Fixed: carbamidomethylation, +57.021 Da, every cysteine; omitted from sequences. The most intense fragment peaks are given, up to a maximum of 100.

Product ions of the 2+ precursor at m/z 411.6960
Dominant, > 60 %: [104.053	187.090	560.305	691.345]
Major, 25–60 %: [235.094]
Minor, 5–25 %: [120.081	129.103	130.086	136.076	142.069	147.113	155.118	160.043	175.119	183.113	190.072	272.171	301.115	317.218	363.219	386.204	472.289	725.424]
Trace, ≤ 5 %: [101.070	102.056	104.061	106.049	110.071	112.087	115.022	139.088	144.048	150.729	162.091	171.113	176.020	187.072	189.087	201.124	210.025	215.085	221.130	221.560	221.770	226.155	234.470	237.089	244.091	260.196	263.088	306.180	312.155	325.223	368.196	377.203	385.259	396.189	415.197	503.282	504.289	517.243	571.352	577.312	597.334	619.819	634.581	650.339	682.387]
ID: MMGGEGLK, firm, 99%
Modifications: none | Elemental formula: C33H59N9O11S2 | Calculated monoisotopic mass: 821.3775 Da | Precursor error: -0.1 ppm | Cleavages seen: 6 of 7 | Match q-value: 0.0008
Annotation: y6 at 560.31; Imm-M at 104.05; y7 at 691.35; a2 at 235.09; y1-H2O at 129.10; y1 at 147.11; y3 at 317.22; y1-NH3 at 130.09; internal-GGEG at 301.12; y2 at 260.20; b2 at 263.09; internal-GE at 187.07; y5 at 503.28; internal-GGE at 244.09; Imm-E at 102.06; internal-GL at 171.11

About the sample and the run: The proteins underwent trypsin digestion. Which instrument? Orbitrap Fusion. Fragment m/z values are singly charged equivalents where a charge could be assigned, and as recorded otherwise.